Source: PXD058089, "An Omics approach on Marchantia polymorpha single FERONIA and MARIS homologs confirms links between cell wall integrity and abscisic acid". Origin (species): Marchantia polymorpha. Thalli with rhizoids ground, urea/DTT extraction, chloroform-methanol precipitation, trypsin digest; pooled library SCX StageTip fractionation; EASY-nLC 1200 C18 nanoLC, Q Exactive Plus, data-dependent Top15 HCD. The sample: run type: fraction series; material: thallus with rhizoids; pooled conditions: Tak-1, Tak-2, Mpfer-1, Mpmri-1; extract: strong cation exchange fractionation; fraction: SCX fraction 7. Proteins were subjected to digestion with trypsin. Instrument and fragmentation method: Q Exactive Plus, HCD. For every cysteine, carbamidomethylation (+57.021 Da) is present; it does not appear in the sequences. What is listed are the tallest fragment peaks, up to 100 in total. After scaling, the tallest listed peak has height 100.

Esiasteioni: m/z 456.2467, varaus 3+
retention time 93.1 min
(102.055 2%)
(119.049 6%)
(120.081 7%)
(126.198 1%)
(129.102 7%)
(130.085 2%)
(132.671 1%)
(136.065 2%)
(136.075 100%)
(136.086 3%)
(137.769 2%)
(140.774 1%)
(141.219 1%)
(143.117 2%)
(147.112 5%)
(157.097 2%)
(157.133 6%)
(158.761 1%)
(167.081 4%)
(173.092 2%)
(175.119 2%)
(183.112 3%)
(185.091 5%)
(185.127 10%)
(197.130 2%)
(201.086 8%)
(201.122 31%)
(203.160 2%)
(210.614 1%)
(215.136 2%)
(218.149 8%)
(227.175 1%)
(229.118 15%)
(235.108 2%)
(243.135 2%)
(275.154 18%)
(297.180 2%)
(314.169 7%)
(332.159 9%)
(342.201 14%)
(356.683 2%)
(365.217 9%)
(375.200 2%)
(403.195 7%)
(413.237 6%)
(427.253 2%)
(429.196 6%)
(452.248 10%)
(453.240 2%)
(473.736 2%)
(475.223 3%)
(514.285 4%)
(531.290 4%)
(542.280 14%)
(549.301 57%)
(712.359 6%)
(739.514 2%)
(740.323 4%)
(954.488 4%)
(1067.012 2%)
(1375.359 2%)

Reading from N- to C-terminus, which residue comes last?
K (lysine).

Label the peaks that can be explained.
147.112: y1 +K | 218.149: y2 +A | 365.217: y3 +F | 183.112: y3++ | 452.248: y4 +S | 549.301: y5 +P | 275.154: y5++ | 712.359: y6 +Y | 356.683: y6++ | 954.488: y8 +EL | 229.118: b2 +DL | 342.201: b3 +L | 413.237: b4 +A | 542.280: b5 +E | 129.102: y1-H2O | 130.085: y1-NH3 | 531.290: y5-H2O | 201.122: a2 | 514.285: a5 | 157.097: internal PS-CO | 157.133: internal LA-CO | 167.081: internal PS-H2O | 173.092: internal AE-CO | 185.091: internal PS | 185.127: internal LA | 201.086: internal AE | 215.136: internal EL-CO | 227.175: internal LL | 235.108: internal SF | 243.135: internal EL | 314.169: internal LAE | 332.159: internal PSF | 403.195: internal PSFA | 427.253: internal LLAE | 102.055: immonium E | 120.081: immonium F | 136.075: immonium Y

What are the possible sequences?
#1 DLLAELYPSFAK 0.99

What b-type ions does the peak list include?
b2, b3, b4 and b5.

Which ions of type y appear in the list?
y1, y2, y3, y4, y5, y6 and y8.